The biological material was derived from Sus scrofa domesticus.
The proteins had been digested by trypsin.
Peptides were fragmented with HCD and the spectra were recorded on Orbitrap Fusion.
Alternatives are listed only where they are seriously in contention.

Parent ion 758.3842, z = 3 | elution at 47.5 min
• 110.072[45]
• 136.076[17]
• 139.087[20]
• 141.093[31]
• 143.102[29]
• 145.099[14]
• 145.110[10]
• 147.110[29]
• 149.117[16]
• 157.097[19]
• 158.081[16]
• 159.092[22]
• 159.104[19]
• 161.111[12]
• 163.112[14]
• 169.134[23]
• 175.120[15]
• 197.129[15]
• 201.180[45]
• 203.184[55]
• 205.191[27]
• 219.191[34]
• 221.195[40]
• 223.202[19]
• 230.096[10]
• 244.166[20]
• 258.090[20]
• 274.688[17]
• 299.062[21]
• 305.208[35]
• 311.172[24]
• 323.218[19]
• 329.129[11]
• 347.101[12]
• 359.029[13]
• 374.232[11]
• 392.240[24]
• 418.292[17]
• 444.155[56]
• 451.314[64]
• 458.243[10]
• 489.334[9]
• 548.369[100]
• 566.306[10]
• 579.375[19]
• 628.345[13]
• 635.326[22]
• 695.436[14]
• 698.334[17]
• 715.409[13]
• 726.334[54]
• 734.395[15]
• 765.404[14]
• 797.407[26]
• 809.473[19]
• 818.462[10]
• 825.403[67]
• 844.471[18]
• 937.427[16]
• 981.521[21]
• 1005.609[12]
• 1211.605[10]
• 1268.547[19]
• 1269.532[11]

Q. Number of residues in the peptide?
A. Residues: 15.

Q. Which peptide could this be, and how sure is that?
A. [iTRAQ8plex]-SSSC[Carbamidomethyl]VPC[Carbamidomethyl]ADPVNFPK[iTRAQ8plex] [confident]

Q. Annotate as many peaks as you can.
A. y2 2+ (274.69); int. PVN (311.17); int. PC[Carbamidomethyl]A (329.13); int. C[Carbamidomethyl]AD (347.10); b1 (392.24); int. PC[Carbamidomethyl]AD (444.16); y1 (451.31); y2 (548.37); b3 (566.31); y3 (695.44); b4 (726.33); y11-H2O 2+ (765.40); a5 (797.41); y4 (809.47); b5 (825.40); b9 (1268.55)

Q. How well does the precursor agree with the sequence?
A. The theoretical value, m/z 758.3887, yields a relative error of -5.9 ppm.

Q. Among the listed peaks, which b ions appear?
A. b1, b3, b4, b5 and b9.

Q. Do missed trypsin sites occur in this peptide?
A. Missed sites: 0.